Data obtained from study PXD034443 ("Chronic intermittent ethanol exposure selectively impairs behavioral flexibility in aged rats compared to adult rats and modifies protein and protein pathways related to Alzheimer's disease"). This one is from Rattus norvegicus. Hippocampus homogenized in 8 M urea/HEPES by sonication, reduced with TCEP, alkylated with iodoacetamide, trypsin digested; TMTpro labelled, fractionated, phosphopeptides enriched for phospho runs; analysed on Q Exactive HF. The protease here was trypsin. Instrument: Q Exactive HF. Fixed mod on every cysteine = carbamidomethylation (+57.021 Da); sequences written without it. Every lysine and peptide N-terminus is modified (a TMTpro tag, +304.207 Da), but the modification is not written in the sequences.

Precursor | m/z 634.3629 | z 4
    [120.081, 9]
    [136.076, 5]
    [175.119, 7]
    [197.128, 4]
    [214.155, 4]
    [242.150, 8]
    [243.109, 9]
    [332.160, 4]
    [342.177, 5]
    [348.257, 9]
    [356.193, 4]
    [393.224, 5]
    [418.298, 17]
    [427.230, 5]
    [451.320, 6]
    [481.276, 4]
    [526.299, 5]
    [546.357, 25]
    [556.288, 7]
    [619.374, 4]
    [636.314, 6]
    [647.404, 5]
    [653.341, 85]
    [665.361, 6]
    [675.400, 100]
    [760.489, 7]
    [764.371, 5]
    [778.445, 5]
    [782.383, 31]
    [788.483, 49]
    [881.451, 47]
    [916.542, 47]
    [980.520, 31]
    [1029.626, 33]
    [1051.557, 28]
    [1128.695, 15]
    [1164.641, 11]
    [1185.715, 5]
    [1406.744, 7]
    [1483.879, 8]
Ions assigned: 175.12 = y1, 393.22 = y3, 556.29 = y4, 653.34 = y5, 782.38 = y6, 881.45 = y7, 980.52 = y8, 1051.56 = y9, 1164.64 = y10, 1406.74 = y13, 418.30 = b1, 546.36 = b2, 675.40 = b3, 788.48 = b4, 916.54 = b5, 1029.63 = b6, 1128.70 = b7, 1185.72 = b8, 1483.88 = b11, 636.31 = y5-NH3, 764.37 = y6-H2O, 647.40 = a3, 760.49 = a4, 214.16 = internal IQ-CO, 242.15 = internal IQ, 243.11 = internal GGQ, 332.16 = internal PYA, 342.18 = internal VGGQ, 356.19 = internal GGQL, 120.08 = imm. F, 136.08 = imm. Y
Peptide: LQEIQLVGGQLAVVEPYAFR
Posterior probability: 0.99
Modifications: only the fixed ones | Formula: C111[13C]7H189N27[15N]2O32 | Share of listed intensity explained: 93% | Backbone bonds with an ion: 17 of 19 | Taxon: Rattus norvegicus | Neutral mass: 2533.422 Da